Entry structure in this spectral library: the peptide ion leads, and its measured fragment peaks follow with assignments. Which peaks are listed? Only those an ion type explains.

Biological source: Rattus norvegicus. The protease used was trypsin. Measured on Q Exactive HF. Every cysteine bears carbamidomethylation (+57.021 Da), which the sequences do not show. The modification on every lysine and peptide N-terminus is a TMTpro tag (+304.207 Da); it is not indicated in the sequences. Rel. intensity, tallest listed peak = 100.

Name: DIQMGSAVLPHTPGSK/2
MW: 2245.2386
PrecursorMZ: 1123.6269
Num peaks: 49
110.07 2 imm(H)
235.12 4 internal-PH
305.21 5 whole tag
336.17 2 internal-PHT
420.24 19 b1
451.32 9 y1
505.33 2 a2
533.33 10 b2
538.35 3 y2
595.37 4 y3
633.39 2 a3
661.38 19 b3
674.42 2 y4-H2O
692.43 100 y4
764.43 2 a4
775.46 5 y5-H2O
777.92 2 b12^2
792.42 13 b4
793.47 25 y5
849.45 7 b5
908.48 1 a6
912.52 3 y6-H2O
914.01 1 y15^2
918.47 3 b6-H2O
930.53 10 y6
936.48 11 b6
979.52 5 a7
989.51 8 b7-H2O
1007.52 28 b7
1009.58 10 y7-H2O
1027.59 63 y7
1078.59 5 a8
1088.58 2 b8-H2O
1106.58 52 b8
1114.62 11 precursor-H2O^2
1115.10 4 precursor-NH3^2
1140.67 11 y8
1191.67 5 a9
1201.66 2 b9-H2O
1219.67 57 b9
1239.74 3 y9
1310.77 2 y10
1397.81 2 y11
1425.79 2 a11
1453.78 10 b11
1454.82 5 y12
1536.82 2 b12-H2O
1585.87 2 y13
1827.02 3 y15
Estimated confidence: 99%